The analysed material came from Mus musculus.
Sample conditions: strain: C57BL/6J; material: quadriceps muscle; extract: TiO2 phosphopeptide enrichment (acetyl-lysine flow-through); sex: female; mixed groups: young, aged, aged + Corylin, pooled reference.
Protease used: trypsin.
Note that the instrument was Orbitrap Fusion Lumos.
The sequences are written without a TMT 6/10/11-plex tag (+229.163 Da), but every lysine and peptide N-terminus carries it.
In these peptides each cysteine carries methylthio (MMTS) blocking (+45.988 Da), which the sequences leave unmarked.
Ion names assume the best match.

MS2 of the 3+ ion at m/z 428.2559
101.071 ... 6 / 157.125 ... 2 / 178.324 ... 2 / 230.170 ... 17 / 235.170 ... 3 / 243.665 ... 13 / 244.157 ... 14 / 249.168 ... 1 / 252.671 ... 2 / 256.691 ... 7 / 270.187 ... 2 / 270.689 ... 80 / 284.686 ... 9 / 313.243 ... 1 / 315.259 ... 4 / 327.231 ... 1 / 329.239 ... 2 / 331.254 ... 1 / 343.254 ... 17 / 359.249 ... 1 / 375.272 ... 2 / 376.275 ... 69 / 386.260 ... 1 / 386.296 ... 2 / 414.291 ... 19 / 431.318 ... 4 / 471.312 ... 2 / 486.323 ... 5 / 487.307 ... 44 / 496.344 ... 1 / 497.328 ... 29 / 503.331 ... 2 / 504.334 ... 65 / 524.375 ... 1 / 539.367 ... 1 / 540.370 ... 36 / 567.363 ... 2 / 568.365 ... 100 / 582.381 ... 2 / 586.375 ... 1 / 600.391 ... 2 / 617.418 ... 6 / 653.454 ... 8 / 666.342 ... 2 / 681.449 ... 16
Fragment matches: y1 +K (376.275); y2 +Q (504.334); y2++ (252.671); y3 +L (617.418); b1 +L (343.254); b2 +A (414.291); b4 +T[+79.9663]A (666.342); y1-NH3 (359.249); y2-H2O (486.323); y2-NH3 (487.307); y2-NH3++ (244.157); y3-NH3 (600.391); b3-H3PO4 (497.328); b4-H3PO4 (568.365); b5-H3PO4 (681.449); a1 (315.259); a2 (386.296); imm. Q (101.071); intact tag (230.170)
Top candidate: LAT[+79.9663]ALQK
Confidence: secure, 98%
PTMs: phosphorylation on T3 | Error: -0.4 ppm | Intensity explained: 69% | Cleavages seen: 5 of 6